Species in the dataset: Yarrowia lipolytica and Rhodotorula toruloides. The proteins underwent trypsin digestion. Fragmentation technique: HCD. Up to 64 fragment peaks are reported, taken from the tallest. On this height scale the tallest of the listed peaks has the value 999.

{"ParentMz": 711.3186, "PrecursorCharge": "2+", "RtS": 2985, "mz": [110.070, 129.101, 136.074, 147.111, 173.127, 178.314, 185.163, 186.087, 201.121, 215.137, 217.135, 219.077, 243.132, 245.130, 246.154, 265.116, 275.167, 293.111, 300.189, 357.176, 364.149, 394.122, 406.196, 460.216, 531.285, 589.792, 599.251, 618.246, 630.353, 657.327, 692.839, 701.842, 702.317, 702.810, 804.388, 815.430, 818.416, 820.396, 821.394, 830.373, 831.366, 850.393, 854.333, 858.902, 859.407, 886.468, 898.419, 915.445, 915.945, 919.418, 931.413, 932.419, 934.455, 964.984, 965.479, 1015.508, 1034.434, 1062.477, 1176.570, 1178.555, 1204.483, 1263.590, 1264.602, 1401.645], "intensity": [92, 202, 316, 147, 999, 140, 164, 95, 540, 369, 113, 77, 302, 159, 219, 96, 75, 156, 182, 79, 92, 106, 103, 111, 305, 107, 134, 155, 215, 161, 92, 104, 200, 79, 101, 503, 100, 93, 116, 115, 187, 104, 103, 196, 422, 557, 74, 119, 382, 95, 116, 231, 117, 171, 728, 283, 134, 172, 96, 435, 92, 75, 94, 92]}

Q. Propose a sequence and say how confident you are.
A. [Gln->pyro-Glu]-QLYDDFSHSQAK (almost certain)

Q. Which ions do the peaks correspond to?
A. y1 147.111 | y6 657.327 | y7 804.388 | y8 919.418 | y8²⁺ 460.216 | y9 1034.434 | y10²⁺ 599.251 | b5 618.246 | b10 1204.483 | y1-H2O 129.101 | y2-NH3 201.121 | parent-H2O²⁺ 702.317 | parent-NH3²⁺ 702.810 | imm H 110.070 | imm Y 136.074

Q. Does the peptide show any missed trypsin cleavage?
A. No missed sites.